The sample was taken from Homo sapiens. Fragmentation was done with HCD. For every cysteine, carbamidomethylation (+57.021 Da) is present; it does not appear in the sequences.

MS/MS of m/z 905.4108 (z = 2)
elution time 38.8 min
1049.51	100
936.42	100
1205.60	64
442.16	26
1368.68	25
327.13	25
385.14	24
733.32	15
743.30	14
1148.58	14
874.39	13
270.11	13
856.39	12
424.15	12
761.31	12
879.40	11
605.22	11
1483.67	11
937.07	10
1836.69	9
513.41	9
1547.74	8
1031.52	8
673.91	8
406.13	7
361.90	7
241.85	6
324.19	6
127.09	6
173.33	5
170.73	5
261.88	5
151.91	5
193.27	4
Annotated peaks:
mz,ion
879.40,y8
936.42,y9 +G
1049.51,y10 +L
1148.58,y11 +V
1205.60,y12 +G
1368.68,y13 +Y
1483.67,y14 +D
327.13,b4
442.16,b5 +D
605.22,b6 +Y
761.31,b8 +GV
874.39,b9 +L
1031.52,y10-H2O
424.15,b5-H2O
743.30,b8-H2O
856.39,b9-H2O
127.09,a2
733.32,a8
270.11,int PGD
385.14,int PGDD
Proposed sequence: GPGDDYGVLGSTANETEK, fairly high
Modifications: none
Theoretical neutral mass: 1808.8065 Da
Error: +0.3 ppm
Intensity explained: 85%
Backbone bonds with an ion: 7 of 17
Protein: Homeobox protein MOX-1 (MEOX1, P50221)
Measured neutral mass: 1808.807 Da
Order not fixed by the main ion series: G1-D4, S11-K18